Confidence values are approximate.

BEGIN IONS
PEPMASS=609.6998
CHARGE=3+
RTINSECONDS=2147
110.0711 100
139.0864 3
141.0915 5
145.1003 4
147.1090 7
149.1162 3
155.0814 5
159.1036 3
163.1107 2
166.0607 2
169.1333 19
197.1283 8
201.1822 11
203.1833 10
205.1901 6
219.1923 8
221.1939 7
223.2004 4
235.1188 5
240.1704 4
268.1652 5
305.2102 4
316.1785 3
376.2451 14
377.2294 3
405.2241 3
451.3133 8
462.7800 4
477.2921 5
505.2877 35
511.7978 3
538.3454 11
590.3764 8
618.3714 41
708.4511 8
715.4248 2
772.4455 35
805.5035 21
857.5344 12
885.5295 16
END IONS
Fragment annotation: {"451.3133": "y1 +K[iTRAQ8plex]", "538.3454": "y2 +S", "708.4511": "y4 +VA", "805.5035": "y5 +P", "376.2451": "b1 +[iTRAQ8plex]-A", "505.2877": "b2 +E", "618.3714": "b3 +L", "715.4248": "b4 +P", "772.4455": "b5 +G", "885.5295": "b6 +I", "511.7978": "b7++ +H", "462.7800": "y6-H2O++", "477.2921": "a2", "590.3764": "a3", "857.5344": "a6", "155.0814": "int PG", "169.1333": "int PV-CO", "197.1283": "int PV", "235.1188": "int HP", "268.1652": "int LPG", "405.2241": "int PGIH", "110.0711": "imm(H)", "305.2102": "tag ion"}
Peptide matches: {"[iTRAQ8plex]-AELPGIHPVASK[iTRAQ8plex]": 0.99}
Mods: an iTRAQ 8-plex tag on the N-terminus and an iTRAQ 8-plex tag on K12
Formula: C69[13C]14H139N21[15N]2O22
Calculated mass: 1826.0875 Da
Precursor error: -5.5 ppm
Species: Capra hircus

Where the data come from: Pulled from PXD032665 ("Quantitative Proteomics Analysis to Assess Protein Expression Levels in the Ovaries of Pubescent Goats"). The sample derives from Capra hircus. Conditions of this sample: strain: Anhui white goat; material: ovary; itraq mix: prepubertal and pubertal ovaries. Digestion protease: trypsin. Measurements were performed with Q Exactive HF as the instrument.